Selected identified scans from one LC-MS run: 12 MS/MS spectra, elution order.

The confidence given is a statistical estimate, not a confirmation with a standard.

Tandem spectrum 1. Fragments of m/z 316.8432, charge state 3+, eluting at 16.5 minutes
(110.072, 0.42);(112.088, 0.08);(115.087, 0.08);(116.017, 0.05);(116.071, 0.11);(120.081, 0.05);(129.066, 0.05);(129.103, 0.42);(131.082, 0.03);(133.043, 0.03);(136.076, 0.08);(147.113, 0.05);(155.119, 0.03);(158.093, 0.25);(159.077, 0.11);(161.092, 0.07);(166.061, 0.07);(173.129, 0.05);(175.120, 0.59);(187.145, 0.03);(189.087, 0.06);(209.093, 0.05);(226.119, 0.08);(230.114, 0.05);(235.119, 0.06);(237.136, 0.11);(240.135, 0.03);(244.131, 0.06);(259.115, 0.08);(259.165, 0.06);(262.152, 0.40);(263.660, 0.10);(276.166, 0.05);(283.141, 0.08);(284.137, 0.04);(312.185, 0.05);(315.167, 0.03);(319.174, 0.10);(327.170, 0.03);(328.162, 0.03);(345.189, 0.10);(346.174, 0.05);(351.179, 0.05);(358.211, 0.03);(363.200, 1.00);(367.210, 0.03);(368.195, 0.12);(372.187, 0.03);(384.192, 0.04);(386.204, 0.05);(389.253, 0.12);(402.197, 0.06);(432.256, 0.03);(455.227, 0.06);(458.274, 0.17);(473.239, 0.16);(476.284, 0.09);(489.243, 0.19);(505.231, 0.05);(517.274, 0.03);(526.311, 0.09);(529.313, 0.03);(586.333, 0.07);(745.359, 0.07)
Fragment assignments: R-NH3 immonium = 112.09, internal GA = 129.07, internal TG-CO = 131.08, y1-NH3 = 158.09, internal TG = 159.08, internal TS-CO = 161.09, y1 = 175.12, internal TS = 189.09, b2-H2O = 226.12, internal TGA = 230.11, b2 = 244.13, y2 = 262.15, b3-H2O = 327.17, y3-H2O = 345.19, y3-NH3 = 346.17, internal KTGA = 358.21, y3 = 363.20, b4-H2O = 384.19, b4 = 402.20, b5-H2O = 455.23, y4-H2O = 458.27, b5 = 473.24, y4 = 476.28, y5-H2O = 529.31, y6-H2O = 586.33
ID: DKTGALTSR, very strong

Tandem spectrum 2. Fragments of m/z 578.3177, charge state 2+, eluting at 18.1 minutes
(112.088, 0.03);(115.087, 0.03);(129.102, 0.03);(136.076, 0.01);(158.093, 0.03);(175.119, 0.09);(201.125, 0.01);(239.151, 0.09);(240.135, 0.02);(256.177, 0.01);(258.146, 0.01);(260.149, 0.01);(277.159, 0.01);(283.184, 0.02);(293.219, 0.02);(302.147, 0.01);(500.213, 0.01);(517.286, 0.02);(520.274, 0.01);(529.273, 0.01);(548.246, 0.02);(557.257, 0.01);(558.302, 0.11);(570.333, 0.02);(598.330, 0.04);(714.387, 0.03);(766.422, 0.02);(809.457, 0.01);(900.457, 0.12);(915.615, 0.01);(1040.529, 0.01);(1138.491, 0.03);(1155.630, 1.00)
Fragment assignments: R-NH3 immonium = 112.09, y1-NH3 = 158.09, y1 = 175.12, b2-NH3 = 239.15, internal PAA = 240.14, b2 = 256.18, y3-NH3 = 302.15, y11-NH3 2+ = 520.27, y6 = 558.30, a6 = 570.33, b6 = 598.33, y8 = 714.39, b8 = 766.42, y10 = 900.46, parent = 1155.63
ID: VRGEGVPAASGR, strong

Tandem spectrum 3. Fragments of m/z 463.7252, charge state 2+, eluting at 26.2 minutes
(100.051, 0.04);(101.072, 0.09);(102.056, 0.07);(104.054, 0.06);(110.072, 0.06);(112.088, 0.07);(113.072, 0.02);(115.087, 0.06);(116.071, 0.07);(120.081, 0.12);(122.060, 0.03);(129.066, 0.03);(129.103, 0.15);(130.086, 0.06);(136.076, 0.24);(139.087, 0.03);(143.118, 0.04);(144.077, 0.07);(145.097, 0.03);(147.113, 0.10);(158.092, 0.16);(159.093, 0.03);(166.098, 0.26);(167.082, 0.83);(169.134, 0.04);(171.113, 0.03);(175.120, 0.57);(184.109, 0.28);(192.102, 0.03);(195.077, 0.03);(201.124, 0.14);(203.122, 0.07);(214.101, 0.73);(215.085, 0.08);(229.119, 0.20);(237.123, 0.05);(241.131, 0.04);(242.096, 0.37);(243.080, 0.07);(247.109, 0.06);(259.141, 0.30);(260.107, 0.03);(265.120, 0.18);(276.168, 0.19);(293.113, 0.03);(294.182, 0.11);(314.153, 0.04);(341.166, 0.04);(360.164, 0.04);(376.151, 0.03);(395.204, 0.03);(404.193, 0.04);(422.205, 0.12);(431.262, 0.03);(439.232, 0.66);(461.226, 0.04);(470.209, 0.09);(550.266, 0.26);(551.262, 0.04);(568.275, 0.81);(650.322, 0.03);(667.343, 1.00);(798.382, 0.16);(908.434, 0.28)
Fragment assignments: a1 = 101.07, E immonium = 102.06, M immonium = 104.05, R-NH3 immonium = 112.09, Y immonium = 136.08, y1-NH3 = 158.09, y1 = 175.12, internal VE-CO = 201.12, internal VE = 229.12, internal YT-CO = 237.12, b2-H2O = 242.10, b2-NH3 = 243.08, internal YT-H2O = 247.11, y2-NH3 = 259.14, b2 = 260.11, internal YT = 265.12, y2 = 276.17, internal EY = 293.11, b3-H2O = 341.17, y3-NH3 = 422.21, y3 = 439.23, b4-H2O = 470.21, y4-H2O = 550.27, y4 = 568.28, y5-NH3 = 650.32, y5 = 667.34, y6 = 798.38
ID: QMVEYTR, very strong

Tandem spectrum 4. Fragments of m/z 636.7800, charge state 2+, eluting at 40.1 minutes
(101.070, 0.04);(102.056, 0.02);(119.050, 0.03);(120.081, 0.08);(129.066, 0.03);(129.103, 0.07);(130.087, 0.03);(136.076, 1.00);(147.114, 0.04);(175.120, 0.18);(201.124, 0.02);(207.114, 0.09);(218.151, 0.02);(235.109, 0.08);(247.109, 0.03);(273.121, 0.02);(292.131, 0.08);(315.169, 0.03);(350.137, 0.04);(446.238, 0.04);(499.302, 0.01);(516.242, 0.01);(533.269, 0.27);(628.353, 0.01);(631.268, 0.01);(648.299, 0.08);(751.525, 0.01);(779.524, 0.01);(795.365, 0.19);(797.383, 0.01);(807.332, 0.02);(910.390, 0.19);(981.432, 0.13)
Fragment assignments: a2 = 101.07, F immonium = 120.08, b2 = 129.07, Y immonium = 136.08, y1 = 175.12, internal AY-CO = 207.11, internal AY = 235.11, y2-NH3 = 273.12, b3 = 292.13, internal YAD = 350.14, y4 = 446.24, y5-NH3 = 516.24, y5 = 533.27, y6-NH3 = 631.27, y6 = 648.30, y7 = 795.37, y8 = 910.39, y9 = 981.43
ID: GAYADFDSGVDR, very strong

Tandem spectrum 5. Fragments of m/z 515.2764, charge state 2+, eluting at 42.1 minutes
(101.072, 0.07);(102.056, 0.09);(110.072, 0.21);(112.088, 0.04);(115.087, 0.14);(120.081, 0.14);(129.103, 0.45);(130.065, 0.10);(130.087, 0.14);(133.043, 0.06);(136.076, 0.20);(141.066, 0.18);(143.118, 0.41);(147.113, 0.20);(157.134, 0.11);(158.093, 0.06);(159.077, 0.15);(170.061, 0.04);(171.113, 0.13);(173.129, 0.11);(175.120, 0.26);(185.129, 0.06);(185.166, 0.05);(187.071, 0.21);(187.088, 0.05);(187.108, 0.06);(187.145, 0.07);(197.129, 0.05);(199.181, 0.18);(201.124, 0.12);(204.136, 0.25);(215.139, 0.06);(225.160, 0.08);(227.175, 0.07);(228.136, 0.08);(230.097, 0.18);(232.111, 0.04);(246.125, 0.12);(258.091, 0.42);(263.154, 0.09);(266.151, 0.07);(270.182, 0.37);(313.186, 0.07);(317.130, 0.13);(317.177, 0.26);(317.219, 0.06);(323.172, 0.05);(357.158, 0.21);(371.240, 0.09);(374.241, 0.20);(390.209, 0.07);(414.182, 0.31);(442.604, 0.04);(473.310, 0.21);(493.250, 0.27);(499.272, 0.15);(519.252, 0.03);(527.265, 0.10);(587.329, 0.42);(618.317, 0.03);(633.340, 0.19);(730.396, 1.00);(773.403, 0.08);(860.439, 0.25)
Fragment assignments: y1-H2O = 129.10, y1-NH3 = 130.09, C(cam) immonium = 133.04, y1 = 147.11, a2 = 159.08, b2 = 187.07, y2-NH3 = 187.11, y2 = 204.14, internal GIG = 228.14, internal VGI = 270.18, internal C[Carbamidomethyl]VG = 317.13, y6 2+ = 317.18, y3 = 317.22, internal PC[Carbamidomethyl]V = 357.16, y4 = 374.24, internal PC[Carbamidomethyl]VG = 414.18, y5 = 473.31, internal PC[Carbamidomethyl]VGI = 527.27, y6 = 633.34, y7 = 730.40
ID: ADIPC[Carbamidomethyl]VGIGK, very strong

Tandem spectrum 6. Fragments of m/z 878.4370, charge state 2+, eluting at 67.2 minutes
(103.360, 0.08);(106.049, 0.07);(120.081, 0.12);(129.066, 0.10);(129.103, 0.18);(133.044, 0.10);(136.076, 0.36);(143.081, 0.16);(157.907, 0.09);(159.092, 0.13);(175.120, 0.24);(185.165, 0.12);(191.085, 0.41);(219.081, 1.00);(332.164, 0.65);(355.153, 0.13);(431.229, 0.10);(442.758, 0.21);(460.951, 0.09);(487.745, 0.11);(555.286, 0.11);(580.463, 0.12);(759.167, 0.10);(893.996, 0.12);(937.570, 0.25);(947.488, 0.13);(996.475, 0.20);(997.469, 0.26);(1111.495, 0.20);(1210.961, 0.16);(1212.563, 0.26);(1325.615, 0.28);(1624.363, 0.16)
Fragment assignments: F immonium = 120.08, y1 = 175.12, a2 = 191.09, b2 = 219.08, b3 = 332.16, b4 = 431.23, y9 = 996.48, y10 = 1111.50, y11 = 1212.56, y12 = 1325.62
ID: SMLVLTDGSTNEVFSR, strong

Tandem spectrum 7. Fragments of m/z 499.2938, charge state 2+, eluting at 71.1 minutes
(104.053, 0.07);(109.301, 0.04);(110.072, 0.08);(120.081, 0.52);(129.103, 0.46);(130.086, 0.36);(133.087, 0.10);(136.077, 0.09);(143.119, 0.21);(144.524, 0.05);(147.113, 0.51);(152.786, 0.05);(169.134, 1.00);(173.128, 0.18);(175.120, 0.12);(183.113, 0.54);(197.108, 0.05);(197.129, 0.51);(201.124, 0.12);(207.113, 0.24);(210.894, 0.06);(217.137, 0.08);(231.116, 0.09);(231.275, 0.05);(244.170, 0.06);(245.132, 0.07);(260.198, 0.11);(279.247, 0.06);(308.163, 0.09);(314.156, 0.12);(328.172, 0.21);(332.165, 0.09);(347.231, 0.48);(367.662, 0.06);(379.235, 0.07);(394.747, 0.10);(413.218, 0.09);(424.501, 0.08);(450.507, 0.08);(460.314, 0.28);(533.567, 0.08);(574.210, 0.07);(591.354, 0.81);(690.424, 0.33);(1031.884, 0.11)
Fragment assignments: M immonium = 104.05, y1-H2O = 129.10, y1-NH3 = 130.09, y1 = 147.11, a2 = 183.11, y2 = 260.20, b3 = 308.16, internal MLS-H2O = 314.16, internal PVM = 328.17, internal MLS = 332.17, y3 = 347.23, y4 = 460.31, y5 = 591.35, y6 = 690.42
ID: [Gln->pyro-Glu]-QVPVMLSLK, very strong

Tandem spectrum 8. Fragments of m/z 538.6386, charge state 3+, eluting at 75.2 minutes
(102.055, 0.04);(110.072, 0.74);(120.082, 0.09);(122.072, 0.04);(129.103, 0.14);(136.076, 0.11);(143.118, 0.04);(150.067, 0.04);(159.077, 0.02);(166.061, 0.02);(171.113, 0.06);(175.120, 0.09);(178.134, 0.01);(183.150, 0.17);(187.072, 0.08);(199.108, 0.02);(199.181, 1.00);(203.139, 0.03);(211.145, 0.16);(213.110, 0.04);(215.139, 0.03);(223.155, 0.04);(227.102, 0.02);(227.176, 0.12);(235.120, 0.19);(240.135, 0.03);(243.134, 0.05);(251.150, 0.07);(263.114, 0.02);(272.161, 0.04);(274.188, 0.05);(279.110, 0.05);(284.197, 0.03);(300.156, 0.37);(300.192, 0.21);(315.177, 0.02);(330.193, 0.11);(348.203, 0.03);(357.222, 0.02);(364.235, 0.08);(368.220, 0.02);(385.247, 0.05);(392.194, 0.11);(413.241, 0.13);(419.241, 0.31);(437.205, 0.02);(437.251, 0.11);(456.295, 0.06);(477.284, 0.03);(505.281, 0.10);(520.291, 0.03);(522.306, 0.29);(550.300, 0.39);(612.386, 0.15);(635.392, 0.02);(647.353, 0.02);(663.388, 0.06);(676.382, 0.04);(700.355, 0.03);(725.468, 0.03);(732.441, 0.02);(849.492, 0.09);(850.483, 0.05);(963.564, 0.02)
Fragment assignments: E immonium = 102.06, y1 = 175.12, a2 = 215.14, b2 = 243.13, y2 = 274.19, y4-CH4SO = 456.30, y4 = 520.29, y6-CH4SO = 612.39, y6 = 676.38, y7-CH4SO = 725.47
ID: IEKIDPELGVVM[Oxidation]VR, strong

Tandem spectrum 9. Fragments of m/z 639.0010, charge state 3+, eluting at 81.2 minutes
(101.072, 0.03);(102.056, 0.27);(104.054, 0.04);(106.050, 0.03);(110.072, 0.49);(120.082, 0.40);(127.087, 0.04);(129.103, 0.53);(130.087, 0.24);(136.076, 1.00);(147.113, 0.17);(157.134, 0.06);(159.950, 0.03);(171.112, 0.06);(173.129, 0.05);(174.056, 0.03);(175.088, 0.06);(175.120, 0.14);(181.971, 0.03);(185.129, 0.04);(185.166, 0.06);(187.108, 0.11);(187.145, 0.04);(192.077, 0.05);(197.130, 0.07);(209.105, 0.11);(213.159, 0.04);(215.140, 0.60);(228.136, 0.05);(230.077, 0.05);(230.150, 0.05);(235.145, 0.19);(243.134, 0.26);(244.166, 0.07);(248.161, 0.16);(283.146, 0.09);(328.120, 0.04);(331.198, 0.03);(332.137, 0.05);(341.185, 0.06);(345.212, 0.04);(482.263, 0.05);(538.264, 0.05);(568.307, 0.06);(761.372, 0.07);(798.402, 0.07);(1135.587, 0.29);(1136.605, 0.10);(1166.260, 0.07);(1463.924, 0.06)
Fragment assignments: E immonium = 102.06, H immonium = 110.07, y1-H2O = 129.10, y1-NH3 = 130.09, Y immonium = 136.08, y1 = 147.11, internal LA-CO = 157.13, internal LA = 185.13, internal AH = 209.11, a2 = 215.14, y2-H2O = 230.15, b2 = 243.13, y2 = 248.16, internal PDK = 341.19, y4 = 482.26, y10 2+ = 568.31
ID: LEESLAHPDKAIEAYTK, strong

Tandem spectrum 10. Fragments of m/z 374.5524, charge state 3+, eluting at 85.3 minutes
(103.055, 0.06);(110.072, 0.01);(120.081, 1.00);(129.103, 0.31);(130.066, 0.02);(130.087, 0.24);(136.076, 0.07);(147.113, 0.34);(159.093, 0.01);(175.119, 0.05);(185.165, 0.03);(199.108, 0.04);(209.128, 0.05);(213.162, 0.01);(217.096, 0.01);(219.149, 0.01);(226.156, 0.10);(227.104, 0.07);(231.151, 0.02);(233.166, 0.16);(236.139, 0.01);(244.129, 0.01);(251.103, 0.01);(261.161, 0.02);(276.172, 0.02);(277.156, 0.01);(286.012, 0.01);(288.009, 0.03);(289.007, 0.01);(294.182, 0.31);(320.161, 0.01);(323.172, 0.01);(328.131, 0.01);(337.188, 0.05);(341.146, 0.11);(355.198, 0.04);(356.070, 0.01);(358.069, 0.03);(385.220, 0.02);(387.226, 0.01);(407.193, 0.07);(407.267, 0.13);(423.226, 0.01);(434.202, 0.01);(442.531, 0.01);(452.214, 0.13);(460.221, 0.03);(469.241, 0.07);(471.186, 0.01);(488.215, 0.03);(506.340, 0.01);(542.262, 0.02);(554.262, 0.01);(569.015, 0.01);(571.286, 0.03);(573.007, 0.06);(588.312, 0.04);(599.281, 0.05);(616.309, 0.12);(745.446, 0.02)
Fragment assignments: F immonium = 120.08, y1-H2O = 129.10, y1-NH3 = 130.09, y1 = 147.11, internal VI-CO = 185.17, internal PE-CO = 199.11, b2-NH3 = 209.13, internal VI = 213.16, b2 = 226.16, internal PE = 227.10, internal IF-CO = 233.17, internal IF = 261.16, y2-H2O = 276.17, y2-NH3 = 277.16, y2 = 294.18, b3-H2O = 337.19, internal PEN = 341.15, b3 = 355.20, y3 = 407.27, b4-NH3 = 452.21, b4 = 469.24, internal PENF = 488.22, y4 = 506.34, a5 = 588.31, b5-NH3 = 599.28, b5 = 616.31
ID: KPENFVIFK, very strong

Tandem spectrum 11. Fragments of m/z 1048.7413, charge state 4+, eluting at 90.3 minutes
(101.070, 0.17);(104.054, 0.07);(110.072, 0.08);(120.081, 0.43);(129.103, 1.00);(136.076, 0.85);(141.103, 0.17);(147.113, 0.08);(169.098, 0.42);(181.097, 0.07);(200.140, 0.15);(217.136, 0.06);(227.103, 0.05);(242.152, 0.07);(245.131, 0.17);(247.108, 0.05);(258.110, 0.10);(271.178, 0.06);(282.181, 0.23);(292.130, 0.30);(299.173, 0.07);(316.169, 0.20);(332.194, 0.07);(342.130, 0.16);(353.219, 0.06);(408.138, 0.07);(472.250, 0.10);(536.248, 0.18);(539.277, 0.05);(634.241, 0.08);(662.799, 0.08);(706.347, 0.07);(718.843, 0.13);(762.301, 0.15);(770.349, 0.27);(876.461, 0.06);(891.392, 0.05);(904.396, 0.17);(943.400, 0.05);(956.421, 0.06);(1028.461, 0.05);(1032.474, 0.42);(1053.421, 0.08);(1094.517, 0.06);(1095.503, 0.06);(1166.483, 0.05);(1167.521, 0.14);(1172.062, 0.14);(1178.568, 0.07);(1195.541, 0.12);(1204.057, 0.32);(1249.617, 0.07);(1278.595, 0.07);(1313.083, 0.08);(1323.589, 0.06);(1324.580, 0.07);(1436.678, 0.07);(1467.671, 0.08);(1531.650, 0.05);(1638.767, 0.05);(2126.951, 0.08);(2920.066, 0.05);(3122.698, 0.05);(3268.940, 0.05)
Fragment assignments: Q immonium = 101.07, M immonium = 104.05, H immonium = 110.07, F immonium = 120.08, y1-H2O = 129.10, Y immonium = 136.08, y1 = 147.11, y2-H2O = 200.14, internal IAG = 242.15, internal AGE = 258.11, b3 = 271.18, internal PAI = 282.18, internal SFG = 292.13, internal LMA = 316.17, y3 = 332.19, internal PED = 342.13, internal PAIA = 353.22, internal EDY = 408.14, y5-CH4SO = 472.25, y5 = 536.25, internal PEDYE = 634.24, b12 2+ = 718.84, internal PEDYEQ = 762.30, y7 = 770.35, b8 = 904.40, y9 = 956.42, b9 = 1032.47, y11-CH4SO = 1094.52, y25-CH4SO 2+ = 1172.06, b10 = 1195.54, y25 2+ = 1204.06, b11 = 1323.59, b12 = 1436.68, y16-CH4SO = 1467.67, y16 = 1531.65, b14 = 1638.77
ID: AAKPEDYEQYQLMAFPAIAGEVTHGSSAATTGESFGM[Oxidation]NAK, strong

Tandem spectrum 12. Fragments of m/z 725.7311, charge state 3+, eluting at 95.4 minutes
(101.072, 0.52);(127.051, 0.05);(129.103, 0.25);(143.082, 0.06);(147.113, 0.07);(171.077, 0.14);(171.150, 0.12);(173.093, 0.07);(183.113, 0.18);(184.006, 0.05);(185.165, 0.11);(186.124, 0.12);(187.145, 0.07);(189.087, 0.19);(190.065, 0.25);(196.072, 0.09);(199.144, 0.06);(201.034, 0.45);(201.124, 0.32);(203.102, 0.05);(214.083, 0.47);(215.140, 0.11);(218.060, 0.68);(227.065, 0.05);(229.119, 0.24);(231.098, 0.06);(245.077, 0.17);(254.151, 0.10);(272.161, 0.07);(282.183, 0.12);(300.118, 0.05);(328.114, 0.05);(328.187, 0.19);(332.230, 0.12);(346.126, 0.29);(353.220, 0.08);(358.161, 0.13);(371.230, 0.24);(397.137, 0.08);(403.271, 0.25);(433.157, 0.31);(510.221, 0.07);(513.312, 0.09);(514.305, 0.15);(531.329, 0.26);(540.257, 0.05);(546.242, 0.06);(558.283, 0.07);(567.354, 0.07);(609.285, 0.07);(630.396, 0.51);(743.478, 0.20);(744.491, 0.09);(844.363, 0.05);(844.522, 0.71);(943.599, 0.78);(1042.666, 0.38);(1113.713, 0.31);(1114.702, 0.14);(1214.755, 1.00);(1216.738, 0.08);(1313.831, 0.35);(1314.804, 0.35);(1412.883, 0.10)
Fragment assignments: Q immonium = 101.07, y1-H2O = 129.10, y1 = 147.11, internal ST-H2O = 171.08, internal VV-CO = 171.15, internal TA = 173.09, internal VT-H2O = 183.11, internal GK = 186.12, internal TL-CO = 187.15, internal ST = 189.09, a2 = 190.07, internal VV = 199.14, internal VT = 201.12, internal TE-CO = 203.10, internal TL = 215.14, b2 = 218.06, internal ED-H2O = 227.07, internal DI = 229.12, internal TE = 231.10, internal ED = 245.08, internal VTA-H2O = 254.15, internal VTA = 272.16, internal TED-H2O = 328.11, internal DIV = 328.19, y3 = 332.23, internal TED = 346.13, internal EDI = 358.16, internal VVTA = 371.23, y4 = 403.27, internal STED = 433.16, y5-NH3 = 514.31, y5 = 531.33, y6 = 630.40, y7 = 743.48, b8-H2O = 844.36, y8 = 844.52, y9 = 943.60, y10 = 1042.67, y11 = 1113.71, y12 = 1214.76, y13 = 1313.83, y14 = 1412.88
ID: GC[Carbamidomethyl]STEDIVVTAVVTLVQAGKK, very strong

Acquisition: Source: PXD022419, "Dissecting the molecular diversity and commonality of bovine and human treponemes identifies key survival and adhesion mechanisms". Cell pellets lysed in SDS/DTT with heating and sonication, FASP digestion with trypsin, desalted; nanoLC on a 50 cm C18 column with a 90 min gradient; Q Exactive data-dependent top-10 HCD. The sample: organism: Treponema sp. T19; material: cell pellet. Digestion protease: trypsin. MS used: Q Exactive.